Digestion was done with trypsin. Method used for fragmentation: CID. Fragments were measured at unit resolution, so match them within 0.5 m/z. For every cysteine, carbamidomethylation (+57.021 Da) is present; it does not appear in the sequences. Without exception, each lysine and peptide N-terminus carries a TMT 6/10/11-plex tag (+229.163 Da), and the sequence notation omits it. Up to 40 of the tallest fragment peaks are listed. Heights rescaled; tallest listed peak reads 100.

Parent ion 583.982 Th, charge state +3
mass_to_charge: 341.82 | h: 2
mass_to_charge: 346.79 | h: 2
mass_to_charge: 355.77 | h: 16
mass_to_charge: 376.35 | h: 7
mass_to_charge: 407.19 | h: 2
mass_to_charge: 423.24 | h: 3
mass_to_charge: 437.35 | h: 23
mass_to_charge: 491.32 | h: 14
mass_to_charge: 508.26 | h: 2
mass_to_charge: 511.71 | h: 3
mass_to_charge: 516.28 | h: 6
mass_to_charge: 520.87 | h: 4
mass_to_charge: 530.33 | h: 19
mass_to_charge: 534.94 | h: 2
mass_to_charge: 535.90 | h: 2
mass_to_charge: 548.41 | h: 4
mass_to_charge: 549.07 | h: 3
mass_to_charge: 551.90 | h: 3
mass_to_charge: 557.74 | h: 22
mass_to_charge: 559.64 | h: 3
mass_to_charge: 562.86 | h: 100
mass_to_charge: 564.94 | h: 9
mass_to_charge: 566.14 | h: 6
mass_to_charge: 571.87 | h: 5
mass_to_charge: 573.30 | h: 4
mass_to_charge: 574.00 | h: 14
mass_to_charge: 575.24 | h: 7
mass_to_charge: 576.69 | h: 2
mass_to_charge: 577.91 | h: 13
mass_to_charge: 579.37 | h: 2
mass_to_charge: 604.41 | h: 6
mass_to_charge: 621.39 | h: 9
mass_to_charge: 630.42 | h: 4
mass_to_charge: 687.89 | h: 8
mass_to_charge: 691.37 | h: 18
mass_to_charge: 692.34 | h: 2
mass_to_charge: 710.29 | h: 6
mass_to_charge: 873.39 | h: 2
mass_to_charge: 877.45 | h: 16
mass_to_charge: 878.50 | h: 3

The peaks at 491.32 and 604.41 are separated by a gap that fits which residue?
The peaks are 113.09 apart, matching leucine or isoleucine (L/I) with residue mass 113.08.

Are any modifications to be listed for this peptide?
Nope.

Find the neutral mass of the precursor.
Applying (m/z − 1.00728) × 3 yields 1748.924 Da.

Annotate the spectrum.
376.35,y1
491.32,y2
604.41,y3
691.37,y4
877.45,y5
520.87,y6++
573.30,b4
710.29,b5
355.77,b5++
873.39,b6
437.35,b6++
530.33,b7++
574.00,b8++
630.42,b9++
687.89,b10++
564.94,b8-H2O++
621.39,b9-H2O++
577.91,precursor-H2O+++
878.50,y5 isotope

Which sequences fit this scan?
NGATHYWSLDK, 99%